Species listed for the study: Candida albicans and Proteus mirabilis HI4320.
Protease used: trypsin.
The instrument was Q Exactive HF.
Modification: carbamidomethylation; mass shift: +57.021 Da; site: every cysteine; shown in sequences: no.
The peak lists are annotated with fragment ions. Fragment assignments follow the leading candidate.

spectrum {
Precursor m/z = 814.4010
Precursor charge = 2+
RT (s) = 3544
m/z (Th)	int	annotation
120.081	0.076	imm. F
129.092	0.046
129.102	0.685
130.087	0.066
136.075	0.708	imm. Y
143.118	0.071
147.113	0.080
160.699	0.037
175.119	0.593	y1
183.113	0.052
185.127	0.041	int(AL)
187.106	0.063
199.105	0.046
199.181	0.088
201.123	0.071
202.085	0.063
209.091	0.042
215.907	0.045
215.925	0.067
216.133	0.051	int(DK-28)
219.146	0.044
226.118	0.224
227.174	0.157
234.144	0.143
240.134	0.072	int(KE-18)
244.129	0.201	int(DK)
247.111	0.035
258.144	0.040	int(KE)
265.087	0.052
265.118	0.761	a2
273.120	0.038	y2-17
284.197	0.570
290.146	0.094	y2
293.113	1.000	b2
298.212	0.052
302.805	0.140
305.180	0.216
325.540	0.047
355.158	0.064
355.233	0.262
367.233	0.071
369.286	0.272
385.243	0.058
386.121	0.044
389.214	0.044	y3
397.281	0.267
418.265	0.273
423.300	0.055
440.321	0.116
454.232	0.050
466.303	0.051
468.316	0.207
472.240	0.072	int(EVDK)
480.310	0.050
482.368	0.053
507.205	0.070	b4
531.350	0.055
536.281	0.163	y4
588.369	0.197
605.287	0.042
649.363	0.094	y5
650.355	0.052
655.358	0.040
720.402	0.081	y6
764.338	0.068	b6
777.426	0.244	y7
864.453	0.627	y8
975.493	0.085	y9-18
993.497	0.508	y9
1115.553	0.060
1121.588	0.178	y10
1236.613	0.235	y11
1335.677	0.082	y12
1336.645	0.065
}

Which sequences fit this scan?
YEVDKESGALFVDR
Estimated confidence: confident, 99%

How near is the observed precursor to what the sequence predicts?
Using the theoretical m/z of 814.4018, one obtains an error of -0.9 ppm.

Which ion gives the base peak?
It is b2 at m/z 293.113: the first 2 residues (YE), charge 1+.

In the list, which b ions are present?
b2, b4 and b6.

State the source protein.
Inorganic pyrophosphatase (ppa, B4F297, Proteus mirabilis), residues 31 to 44.